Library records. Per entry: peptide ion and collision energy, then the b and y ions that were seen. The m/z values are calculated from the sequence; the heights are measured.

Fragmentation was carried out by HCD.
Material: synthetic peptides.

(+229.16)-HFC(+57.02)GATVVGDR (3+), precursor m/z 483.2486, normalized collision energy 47
175.119 <46> y1
184.118 <9> b1++
257.652 <4> b2++
290.146 <2> y2
337.668 <7> b3++
347.167 <17> y3
366.178 <10> b4++
367.229 <100> b1
446.236 <25> y4
514.298 <15> b2
545.304 <9> y5
646.352 <8> y6
674.328 <4> b3
717.389 <1> y7
731.350 <4> b4
774.410 <5> y8
802.387 <1> b5

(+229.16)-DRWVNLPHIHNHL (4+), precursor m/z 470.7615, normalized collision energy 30
132.102 <20> y1
251.153 <16> b2++
260.635 <13> y4++
269.161 <22> y2
317.177 <24> y5++
344.192 <2> b3++
345.197 <15> b1
383.204 <11> y3
385.706 <2> y6++
393.727 <1> b4++
416.566 <32> b8+++
434.233 <10> y7++
450.748 <46> b5++
454.261 <5> b9+++
499.947 <14> b10+++
507.290 <100> b6++
512.616 <4> y12+++
520.263 <30> y4
537.962 <51> b11+++
547.796 <4> y9++
555.817 <41> b7++
583.648 <28> b12+++
624.346 <85> b8++
633.347 <15> y5
680.888 <19> b9++
749.417 <6> b10++
770.406 <3> y6
806.439 <8> b11++
900.489 <2> b5
1013.573 <3> b6

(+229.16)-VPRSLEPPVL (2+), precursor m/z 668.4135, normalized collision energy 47
132.102 <4> y1
231.170 <21> y2
328.223 <28> y3
329.239 <100> b1
391.758 <12> b5++
425.276 <53> y4
456.279 <45> b6++
504.806 <51> b7++
553.332 <10> b8++
582.393 <5> b3
669.424 <6> b4
782.509 <4> b5
911.551 <14> b6
1007.588 <4> y9
1008.604 <4> b7

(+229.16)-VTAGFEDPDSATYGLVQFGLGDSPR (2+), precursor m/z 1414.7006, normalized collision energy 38
175.119 <16> y1
272.172 <9> y2
329.239 <53> b1
359.204 <69> y3
430.286 <37> b2
501.323 <26> b3
531.252 <6> y5
558.345 <28> b4
701.358 <17> y7
705.413 <20> b5
834.456 <20> b6
848.426 <9> y8
949.483 <100> b7
976.485 <13> y9
1075.553 <5> y10
1161.562 <10> b9
1245.659 <9> y12
1248.595 <7> b10
1667.839 <10> y16
1879.918 <11> y18

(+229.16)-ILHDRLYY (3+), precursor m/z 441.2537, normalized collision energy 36
182.081 <25> y1
297.202 <6> b3++
343.254 <100> b1
345.145 <6> y2
354.716 <13> b4++
432.766 <76> b5++
433.711 <7> y6++
456.338 <83> b2
489.308 <14> b6++
570.840 <4> b7++
593.397 <5> b3
614.330 <20> y4
708.424 <15> b4
729.357 <53> y5
866.416 <15> y6
979.500 <5> y7

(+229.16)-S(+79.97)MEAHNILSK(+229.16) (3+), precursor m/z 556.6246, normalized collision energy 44
376.276 <65> y1
397.169 <15> b1
433.177 <26> b5++
463.308 <100> y2
490.199 <27> b6++
528.209 <4> b2
576.392 <65> y3
657.252 <36> b3
689.476 <15> y4
728.289 <47> b4
803.519 <11> y5

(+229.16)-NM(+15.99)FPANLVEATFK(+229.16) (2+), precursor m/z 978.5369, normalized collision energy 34
344.213 <61> b1
376.276 <100> y1
491.249 <59> b2
523.344 <59> y2
624.392 <59> y3
638.317 <85> b3
659.882 <5> y10++
695.429 <66> y4
733.416 <6> y11++
806.407 <13> b5
824.472 <69> y5
920.450 <23> b6
923.540 <50> y6
1033.534 <17> b7
1036.624 <22> y7
1132.602 <13> b8
1150.667 <16> y8
1221.704 <6> y9
1261.645 <13> b9
1318.757 <88> y10
1433.730 <6> b11
1465.825 <12> y11

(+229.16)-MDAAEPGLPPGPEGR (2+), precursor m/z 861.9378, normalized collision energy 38
175.119 <14> y1
232.140 <33> y2
361.211 <24> b1
458.236 <12> y4
476.238 <98> b2
515.257 <12> y5
547.275 <41> b3
612.310 <18> y6
618.312 <54> b4
709.363 <80> y7
747.354 <95> b5
822.447 <10> y8
844.407 <7> b6
879.468 <7> y9
901.429 <48> b7
976.521 <100> y10
1014.513 <37> b8
1105.564 <9> y11
1176.601 <11> y12
1247.638 <34> y13
1362.665 <16> y14
1548.757 <4> b14

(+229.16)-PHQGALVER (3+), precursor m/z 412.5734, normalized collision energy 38
175.119 <89> y1
232.645 <37> b2++
296.674 <53> b3++
304.162 <29> y2
325.185 <70> b4++
327.223 <11> b1
360.703 <17> b5++
403.230 <59> y3
464.282 <100> b2
516.314 <43> y4
587.351 <27> y5
644.373 <80> y6
649.362 <5> b4
720.399 <6> b5
772.431 <13> y7
833.483 <3> b6

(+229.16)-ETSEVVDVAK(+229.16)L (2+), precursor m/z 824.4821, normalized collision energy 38
359.213 <92> b1
460.260 <36> b2
489.360 <54> y2
547.292 <26> b3
560.397 <59> y3
659.465 <78> y4
676.335 <100> b4
758.935 <34> b10++
774.492 <35> y5
775.404 <60> b5
873.561 <28> y6
874.472 <28> b6
972.629 <13> y7
989.499 <97> b7
1088.567 <25> b8
1101.672 <6> y8
1159.604 <20> b9
1188.704 <11> y9
1289.751 <13> y10

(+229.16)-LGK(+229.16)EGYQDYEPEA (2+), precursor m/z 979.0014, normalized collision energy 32
219.098 <4> y2
316.150 <50> y3
343.254 <5> b1
445.193 <2> y4
553.834 <3> b6++
617.863 <10> b7++
675.377 <87> b8++
756.909 <25> b9++
757.534 <2> b3
821.430 <100> b10++
869.956 <9> b11++
886.576 <4> b4
934.478 <12> b12++
1106.661 <3> b6
1234.720 <2> b7
1349.747 <6> b8
1512.810 <2> b9
1641.852 <6> b10

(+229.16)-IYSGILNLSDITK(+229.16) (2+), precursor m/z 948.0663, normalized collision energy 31
343.254 <100> b1
376.276 <57> y1
477.323 <57> y2
506.318 <57> b2
590.407 <100> y3
593.350 <29> b3
650.371 <29> b4
705.434 <14> y4
763.455 <71> b5
792.466 <57> y5
876.539 <57> b6
905.551 <29> y6
990.582 <43> b7
1019.593 <57> y7
1103.666 <29> b8
1132.677 <57> y8
1302.783 <29> y10
1305.725 <71> b10
1389.815 <43> y11
1418.809 <29> b11
1552.878 <71> y12

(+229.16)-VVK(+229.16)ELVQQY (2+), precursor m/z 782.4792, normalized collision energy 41
182.081 <11> y1
310.140 <2> y2
329.239 <34> b1
428.307 <24> b2
457.807 <100> b4++
514.349 <73> b5++
563.884 <32> b6++
627.913 <21> b7++
691.942 <4> b8++
785.565 <13> b3
914.608 <34> b4
1027.692 <17> b5
1126.760 <8> b6
1136.651 <2> y7
1235.720 <2> y8
1254.819 <2> b7

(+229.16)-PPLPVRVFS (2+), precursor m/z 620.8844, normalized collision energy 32
253.118 <13> y2
327.223 <7> b1
352.187 <2> y3
445.295 <57> b6++
494.829 <18> b7++
508.288 <2> y4
537.360 <69> b3
568.363 <66> b8++
607.356 <2> y5
704.409 <31> y6
733.481 <16> b5
817.493 <7> y7
914.546 <100> y8